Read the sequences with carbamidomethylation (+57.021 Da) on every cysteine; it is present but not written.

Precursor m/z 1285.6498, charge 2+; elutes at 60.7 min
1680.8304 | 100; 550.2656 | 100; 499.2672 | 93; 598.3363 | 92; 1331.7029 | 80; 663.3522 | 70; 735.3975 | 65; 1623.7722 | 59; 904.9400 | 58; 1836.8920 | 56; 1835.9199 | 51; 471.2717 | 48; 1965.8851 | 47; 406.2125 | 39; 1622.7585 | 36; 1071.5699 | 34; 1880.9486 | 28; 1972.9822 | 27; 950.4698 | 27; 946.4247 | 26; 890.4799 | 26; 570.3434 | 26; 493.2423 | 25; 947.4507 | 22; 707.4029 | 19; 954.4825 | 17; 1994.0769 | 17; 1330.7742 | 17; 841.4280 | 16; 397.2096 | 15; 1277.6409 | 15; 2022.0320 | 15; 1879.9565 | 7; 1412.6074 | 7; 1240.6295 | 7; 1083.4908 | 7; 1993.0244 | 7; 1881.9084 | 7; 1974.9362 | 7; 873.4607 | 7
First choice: FTLHVHPDRLDYADQVLGSCVK (prob. 0.90)
PTMs: only the fixed ones | Monoisotopic mass: 2569.2747 Da | Intensity explained: 66% | Backbone bonds with an ion: 10 of 21 | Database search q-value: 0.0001 | Measured neutral mass: 2569.285 Da | Residues whose order the peaks leave open: F1-H4, P7-D11, Y12-D14, C20-K22
Fragment annotation: 406.2125: y3+; 471.2717: a4+; 493.2423: y4+; 499.2672: b4+; 550.2656: y5+; 570.3434: a5+; 598.3363: b5+; 663.3522: y6+; 707.4029: a6+; 735.3975: b6+; 873.4607: y8-NH3+; 890.4799: y8+; 904.9400: b15++; 954.4825: b16++; 1331.7029: b11+; 1680.8304: b14+; 1835.9199: y16+; 1972.9822: y17+

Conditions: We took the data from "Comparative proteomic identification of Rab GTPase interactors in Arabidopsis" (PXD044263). This sample is of Arabidopsis thaliana origin. Sample conditions: strain: Col-0; material: roots; treatment: naphthyl acetic acid; dose: 5 µM; time: 3 days after treatment (17 days growth); medium: 0.3x Murashige and Skoog, 1% sucrose, liquid; extract: anti-GFP co-immunoprecipitation of crosslinked microsomes. The digest was prepared with trypsin. MS/MS acquired on Q Exactive.